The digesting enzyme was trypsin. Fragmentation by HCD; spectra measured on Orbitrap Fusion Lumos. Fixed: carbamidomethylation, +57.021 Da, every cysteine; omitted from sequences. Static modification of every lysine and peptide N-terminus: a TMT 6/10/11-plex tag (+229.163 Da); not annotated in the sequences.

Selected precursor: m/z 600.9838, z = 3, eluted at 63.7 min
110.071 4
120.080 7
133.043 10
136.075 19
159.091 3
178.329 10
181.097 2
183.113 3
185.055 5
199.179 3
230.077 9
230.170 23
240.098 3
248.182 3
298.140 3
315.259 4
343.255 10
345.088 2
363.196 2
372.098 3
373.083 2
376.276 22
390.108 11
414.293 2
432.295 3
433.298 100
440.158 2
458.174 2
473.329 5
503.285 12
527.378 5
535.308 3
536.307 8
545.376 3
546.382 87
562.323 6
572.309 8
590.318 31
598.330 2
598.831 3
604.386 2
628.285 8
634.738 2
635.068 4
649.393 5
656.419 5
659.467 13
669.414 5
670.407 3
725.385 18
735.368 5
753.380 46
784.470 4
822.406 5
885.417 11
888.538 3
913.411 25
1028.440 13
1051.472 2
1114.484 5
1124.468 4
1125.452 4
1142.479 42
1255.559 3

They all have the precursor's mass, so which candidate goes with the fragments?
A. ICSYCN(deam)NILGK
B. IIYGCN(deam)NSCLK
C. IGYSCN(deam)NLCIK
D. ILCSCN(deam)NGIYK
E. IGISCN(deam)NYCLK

A; ICSYCN(deam)NILGK. For the b and y ions, the match counts are 13 for A, 3 for B, 3 for C, 2 for D and 3 for E.

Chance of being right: 0.85
Next best: ICSYCNN(deam)ILGK (confidence 0.10)
Identified fragments for the leading candidate:
133.04	C(cam) immonium
136.08	Y immonium
230.08	int N(deam)N
230.17	cleaved tag
315.26	a1
343.26	b1
376.28	y1
390.11	int CN(deam)N
433.30	y2
503.29	b2
546.38	y3
562.32	a3
572.31	b3-H2O
590.32	b3
659.47	y4
725.39	a4
735.37	b4-H2O
753.38	b4
885.42	a5
888.54	y6
913.41	b5
1028.44	b6
1114.48	a7
1124.47	b7-H2O
1125.45	b7-NH3
1142.48	b7
1255.56	b8